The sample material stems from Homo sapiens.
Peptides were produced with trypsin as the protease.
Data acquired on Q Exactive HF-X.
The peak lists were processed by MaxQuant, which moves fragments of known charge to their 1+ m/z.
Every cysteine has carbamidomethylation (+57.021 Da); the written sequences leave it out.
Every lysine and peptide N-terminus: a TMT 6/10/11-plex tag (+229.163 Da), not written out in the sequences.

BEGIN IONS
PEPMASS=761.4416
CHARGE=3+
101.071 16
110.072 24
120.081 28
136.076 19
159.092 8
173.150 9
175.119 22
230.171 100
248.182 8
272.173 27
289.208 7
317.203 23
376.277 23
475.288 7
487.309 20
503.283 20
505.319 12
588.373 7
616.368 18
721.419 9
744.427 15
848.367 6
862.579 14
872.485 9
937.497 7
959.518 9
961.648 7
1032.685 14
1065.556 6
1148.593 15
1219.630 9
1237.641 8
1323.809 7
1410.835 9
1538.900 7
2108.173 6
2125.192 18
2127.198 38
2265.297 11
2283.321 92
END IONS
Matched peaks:
y1: 376.28
y2: 505.32
y3: 862.58
y4: 961.65
y5: 1032.69
y7: 1323.81
y8: 1410.84
y9: 1538.90
b1: 317.20
b2: 503.28
b3: 616.37
b4: 744.43
b5: 872.49
b6: 959.52
y2-H2O: 487.31
a1: 289.21
a2: 475.29
a3: 588.37
imm. Q: 101.07
imm. Y: 136.08
imm. W: 159.09
tag ion: 230.17
Call: SWLQQSYQAVKEK
Assignment confidence: firm
Mods: only the fixed ones
Molecular formula: C96[13C]12H171N22[15N]3O28
Calculated mass: 2281.3039 Da
Precursor error: -0.4 ppm
Matched intensity: 52%
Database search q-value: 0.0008
From protein: BSD domain-containing protein 1 (BSDC1, Q9NW68)
Position in protein: 12-24
Organism: Homo sapiens
Residues whose order the peaks leave open: Y7-Q8